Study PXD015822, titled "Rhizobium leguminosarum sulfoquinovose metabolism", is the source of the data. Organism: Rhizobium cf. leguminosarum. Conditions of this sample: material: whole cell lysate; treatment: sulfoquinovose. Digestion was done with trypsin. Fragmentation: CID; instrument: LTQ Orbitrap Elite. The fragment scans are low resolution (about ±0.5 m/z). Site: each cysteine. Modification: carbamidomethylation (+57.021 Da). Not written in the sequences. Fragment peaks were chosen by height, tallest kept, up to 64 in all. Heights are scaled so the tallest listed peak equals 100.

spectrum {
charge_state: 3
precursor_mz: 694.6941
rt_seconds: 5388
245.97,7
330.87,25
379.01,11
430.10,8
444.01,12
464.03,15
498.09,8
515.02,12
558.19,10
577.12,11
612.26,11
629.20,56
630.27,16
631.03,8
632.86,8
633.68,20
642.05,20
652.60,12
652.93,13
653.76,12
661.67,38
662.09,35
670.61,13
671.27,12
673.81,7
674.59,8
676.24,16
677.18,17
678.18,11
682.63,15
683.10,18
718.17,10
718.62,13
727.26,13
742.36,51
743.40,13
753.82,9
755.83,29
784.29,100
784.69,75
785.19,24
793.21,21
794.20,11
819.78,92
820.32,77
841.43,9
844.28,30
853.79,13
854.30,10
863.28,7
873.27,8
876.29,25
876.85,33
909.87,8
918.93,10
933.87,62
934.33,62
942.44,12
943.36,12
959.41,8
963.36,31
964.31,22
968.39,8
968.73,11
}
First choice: TNDLAGDGTTTATVLAQAIVK with a sodium ion in place of a proton (+21.982 Da); the site is not settled 0.90
Measured neutral mass: 2081.060 Da
Labelled peaks: y16++ at 784.29 | y17++ at 819.78 | y19++ at 933.87 | y6 at 629.20 | y7 at 742.36 | b14-H2O++ at 661.67 | y18++ at 876.85 | y15++ at 755.83 | b3 at 330.87 | y6 isotope at 630.27 | y7 isotope at 743.40 | b14++ at 670.61 | b15++ at 727.26 | y9 at 942.44 | b5 at 515.02 | b4 at 444.01 | y6-NH3 or b13-H2O++ at 612.26 | b19++ at 918.93 | y5 at 558.19 | y8 at 841.43 | b10 or b20++ at 968.39 | b5-NH3 or y10-H2O++ at 498.09 | b19-H2O++ at 909.87 | b20-H2O++ at 959.41 | y4 at 430.10 | y2 at 245.97